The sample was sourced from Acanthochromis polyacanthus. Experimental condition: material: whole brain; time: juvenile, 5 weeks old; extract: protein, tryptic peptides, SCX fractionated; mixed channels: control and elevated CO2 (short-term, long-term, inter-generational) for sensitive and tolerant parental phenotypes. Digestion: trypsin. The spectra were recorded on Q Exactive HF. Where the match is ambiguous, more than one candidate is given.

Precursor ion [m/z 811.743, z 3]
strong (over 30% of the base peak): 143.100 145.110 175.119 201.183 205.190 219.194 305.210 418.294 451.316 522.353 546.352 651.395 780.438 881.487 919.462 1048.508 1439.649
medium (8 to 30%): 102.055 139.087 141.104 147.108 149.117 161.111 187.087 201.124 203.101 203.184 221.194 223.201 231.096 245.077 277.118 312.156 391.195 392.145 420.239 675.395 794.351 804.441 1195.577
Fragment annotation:
451.32	y1 +K(+304.21)
522.35	y2 +A
651.40	y3 +E
780.44	y4 +E
881.49	y5 +T
418.29	b1 +(+304.21)-L
546.35	b2 +Q
675.40	b3 +E
804.44	b4 +E
919.46	b5 +D
1048.51	b6 +E
1195.58	b7 +F
1439.65	b9 +ED
203.10	int. TE-28
231.10	int. TE
245.08	int. ED
277.12	int. EF
392.15	int. DEF
102.06	immonium E
305.21	cleaved tag
What it could be:
1. (+304.21)-LQEEDEFEDLTEEAK(+304.21) - 99%
PTMs: an iTRAQ 8-plex tag on the N-terminus and an iTRAQ 8-plex tag on K15; Theoretical neutral mass: 2432.2056 Da; Intensity explained: 55%; Protein: Dematin actin binding protein (A0A3Q1EQI1); Taxon: Acanthochromis polyacanthus; Precursor neutral mass: 2432.207 Da